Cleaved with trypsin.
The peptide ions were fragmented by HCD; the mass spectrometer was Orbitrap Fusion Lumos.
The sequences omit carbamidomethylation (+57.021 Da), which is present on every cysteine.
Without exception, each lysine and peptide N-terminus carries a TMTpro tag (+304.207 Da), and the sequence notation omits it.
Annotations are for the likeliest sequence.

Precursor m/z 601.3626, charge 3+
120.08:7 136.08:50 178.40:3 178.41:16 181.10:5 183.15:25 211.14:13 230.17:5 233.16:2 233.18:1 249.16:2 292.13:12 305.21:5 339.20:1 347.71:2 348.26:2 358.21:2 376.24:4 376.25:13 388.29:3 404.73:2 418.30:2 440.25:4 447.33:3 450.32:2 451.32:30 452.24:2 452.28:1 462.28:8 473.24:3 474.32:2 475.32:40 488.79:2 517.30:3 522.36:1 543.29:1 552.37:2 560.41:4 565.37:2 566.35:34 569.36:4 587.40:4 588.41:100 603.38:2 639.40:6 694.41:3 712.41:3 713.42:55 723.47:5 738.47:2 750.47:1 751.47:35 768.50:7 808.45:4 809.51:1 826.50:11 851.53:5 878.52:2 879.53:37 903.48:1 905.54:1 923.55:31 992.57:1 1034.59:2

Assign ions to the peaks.
451.32 (y1), 566.35 (y2), 713.42 (y3), 826.50 (y4), 923.55 (y5), 462.28 (y5^2), 376.25 (b1), 475.32 (b2), 588.41 (b3), 751.47 (b4), 879.53 (b5), 905.54 (y5-H2O), 1034.59 (y6-NH3), 517.30 (y6-H2O^2), 348.26 (a1), 447.33 (a2), 560.41 (a3), 723.47 (a4), 851.53 (a5), 183.15 (internal PL-CO), 211.14 (internal PL), 292.13 (internal YQ), 339.20 (internal QPL), 358.21 (internal PLF), 473.24 (internal PLFD), 120.08 (imm F), 136.08 (imm Y), 305.21 (cleaved tag)

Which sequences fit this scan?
{"AVLYQPLFDK": 0.99}

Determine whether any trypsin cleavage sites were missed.
None present.

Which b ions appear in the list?
b1, b2, b3, b4 and b5.